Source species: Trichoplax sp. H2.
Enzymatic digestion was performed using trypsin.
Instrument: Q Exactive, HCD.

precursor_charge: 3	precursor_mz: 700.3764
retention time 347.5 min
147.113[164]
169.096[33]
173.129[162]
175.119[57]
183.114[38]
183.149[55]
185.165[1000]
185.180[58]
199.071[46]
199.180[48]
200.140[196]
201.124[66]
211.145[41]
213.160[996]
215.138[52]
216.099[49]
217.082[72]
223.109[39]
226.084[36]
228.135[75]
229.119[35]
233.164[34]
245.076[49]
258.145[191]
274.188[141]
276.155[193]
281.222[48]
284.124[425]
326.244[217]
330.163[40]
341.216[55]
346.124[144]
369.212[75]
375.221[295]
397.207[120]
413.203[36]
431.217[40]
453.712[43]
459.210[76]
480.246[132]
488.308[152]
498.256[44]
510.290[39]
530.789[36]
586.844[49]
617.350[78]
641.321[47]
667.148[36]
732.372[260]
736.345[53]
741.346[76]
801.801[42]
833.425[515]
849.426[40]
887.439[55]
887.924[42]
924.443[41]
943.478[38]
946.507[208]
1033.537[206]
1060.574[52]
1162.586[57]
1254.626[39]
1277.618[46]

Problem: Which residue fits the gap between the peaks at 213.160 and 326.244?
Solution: Between the peaks lies a gap of 113.084, matching leucine or isoleucine (L/I), for which the residue mass is 113.084.

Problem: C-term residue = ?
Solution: Lysine, symbol K.

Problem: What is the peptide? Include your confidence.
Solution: LVLPADLTNESLTDEIVEK 0.99

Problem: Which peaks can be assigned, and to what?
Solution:
147.113 y(1)
169.096 internal-PA
173.129 internal-SL-28
183.114 internal-SL-18
183.149 internal-LP-28
185.165 a(2)
199.071 internal-ES-18
201.124 internal-SL
211.145 internal-LP
213.160 b(2)
215.138 internal-LT
216.099 internal-TN
217.082 internal-ES
229.119 internal-DL
245.076 internal-DE
258.145 y(2)-18
276.155 y(2)
284.124 internal-PAD
326.244 b(3)
330.163 internal-DLT
346.124 internal-TDE
375.221 y(3)
397.207 internal-LPAD
431.217 internal-ESLT
459.210 internal-LTDE
488.308 y(4)
498.256 internal-PADLT
617.350 y(5)
732.372 y(6)
833.425 y(7)
887.439 y(16)^2
946.507 y(8)
1033.537 y(9)
1162.586 y(10)

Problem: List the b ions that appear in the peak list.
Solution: b2 and b3.